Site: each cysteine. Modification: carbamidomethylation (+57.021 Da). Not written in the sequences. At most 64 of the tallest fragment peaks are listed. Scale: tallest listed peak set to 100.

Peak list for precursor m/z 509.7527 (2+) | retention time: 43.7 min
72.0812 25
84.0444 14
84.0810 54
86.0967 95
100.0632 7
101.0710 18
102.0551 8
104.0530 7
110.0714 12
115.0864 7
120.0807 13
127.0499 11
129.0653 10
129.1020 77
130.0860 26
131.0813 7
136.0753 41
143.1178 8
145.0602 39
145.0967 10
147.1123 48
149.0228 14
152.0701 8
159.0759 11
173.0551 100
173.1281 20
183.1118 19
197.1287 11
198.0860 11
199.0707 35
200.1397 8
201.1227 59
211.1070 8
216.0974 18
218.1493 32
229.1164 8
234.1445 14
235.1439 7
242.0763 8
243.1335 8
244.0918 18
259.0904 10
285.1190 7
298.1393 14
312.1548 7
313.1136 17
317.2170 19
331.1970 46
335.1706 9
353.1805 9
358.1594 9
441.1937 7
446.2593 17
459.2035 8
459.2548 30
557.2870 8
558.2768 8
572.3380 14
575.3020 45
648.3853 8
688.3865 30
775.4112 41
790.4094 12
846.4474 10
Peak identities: 72.0812: Imm-V | 84.0444: Imm-E-18 | 84.0810: Imm-K-17 | 86.0967: Imm-L/I | 101.0710: GA-28 internal | 102.0551: Imm-E | 129.0653: GA internal | 129.1020: y1-18 | 130.0860: y1-17 | 131.0813: AS-28 internal | 145.0602: a2 | 147.1123: y1 | 159.0759: AS internal | 173.0551: b2 | 200.1397: y2-18 | 201.1227: y2-17 | 211.1070: EV-18 internal | 216.0974: a3 | 218.1493: y2 | 229.1164: EV internal | 243.1335: IE internal | 244.0918: b3 | 259.0904: EE internal | 313.1136: b4-18 | 317.2170: y3 | 358.1594: EEV internal | 446.2593: y4 | 459.2035: SIEE internal | 557.2870: y5-18 | 558.2768: y5-17 | 575.3020: y5 | 688.3865: y6 | 775.4112: y7 | 846.4474: y8
Sequence: N(+0.98)GASIEEVAK (98%)
Elemental formula: C42H71N11O18
Monoisotopic mass: 1017.4979 Da
Cleavages seen: 8 of 9
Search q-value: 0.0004
Protein's organism: Saccharomyces cerevisiae
Measured neutral mass: 1017.491 Da

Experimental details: Source species: Saccharomyces cerevisiae. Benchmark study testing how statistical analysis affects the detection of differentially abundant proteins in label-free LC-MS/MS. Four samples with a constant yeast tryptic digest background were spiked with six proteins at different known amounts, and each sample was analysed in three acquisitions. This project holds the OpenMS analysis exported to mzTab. The sample: strain: S288c (ATCC 204508); material: tryptic digest of whole cells with spiked-in protein digests; spike-in mixture: sample 1. The proteins were cleaved with trypsin. The spectra come from Q Exactive, and fragmentation was by HCD.